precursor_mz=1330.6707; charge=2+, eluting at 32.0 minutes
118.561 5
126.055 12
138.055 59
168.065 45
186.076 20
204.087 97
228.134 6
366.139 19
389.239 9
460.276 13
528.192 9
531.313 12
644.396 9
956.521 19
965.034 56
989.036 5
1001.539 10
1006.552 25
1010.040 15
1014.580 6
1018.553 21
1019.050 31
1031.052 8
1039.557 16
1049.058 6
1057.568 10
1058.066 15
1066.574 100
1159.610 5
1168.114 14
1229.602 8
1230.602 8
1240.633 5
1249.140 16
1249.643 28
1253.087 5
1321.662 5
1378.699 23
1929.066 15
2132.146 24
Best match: NLEKN[Glycan:HexNAc2Hex2]STKQEILAALEK isolated at M+1 - 90%
Modified residues: an N-glycan of composition HexNAc2Hex2 on N5 | Explained intensity: 68% | Protein match: Prosaposin (PSAP, P07602) | Protein positions: 422-438 | Taxon: Homo sapiens | Order not fixed by the main ion series: N1-L2, E3-K8, Q9-I11, L15-K17
Ions assigned:
y3: 389.239
y4: 460.276
y5: 531.313
y6: 644.396
y9: 1014.580
b2: 228.134
ox HexNAc fragment: 138.055
ox HexNAc-2H2O: 168.065
ox HexNAc-H2O: 186.076
ox HexNAc: 204.087
ox HexHexNAc: 366.139
ox Hex2HexNAc: 528.192
Y0²⁺: 965.034
Y1²⁺: 1066.574
Y2²⁺: 1168.114
Y3²⁺: 1249.140
Y0: 1929.066
Y1: 2132.146
Y3²⁺ iso1: 1249.643

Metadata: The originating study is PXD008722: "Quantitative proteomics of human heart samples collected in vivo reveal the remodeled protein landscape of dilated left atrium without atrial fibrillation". organism=Homo sapiens. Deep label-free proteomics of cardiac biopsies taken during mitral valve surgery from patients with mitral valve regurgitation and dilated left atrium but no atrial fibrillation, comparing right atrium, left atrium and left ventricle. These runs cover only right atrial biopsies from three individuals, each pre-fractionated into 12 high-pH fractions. The sample: material: right atrium biopsy; clinical group: mitral valve regurgitation; fraction: 8. Peptides were produced with trypsin as the protease. Acquisition details: instrument Q Exactive, fragmentation HCD.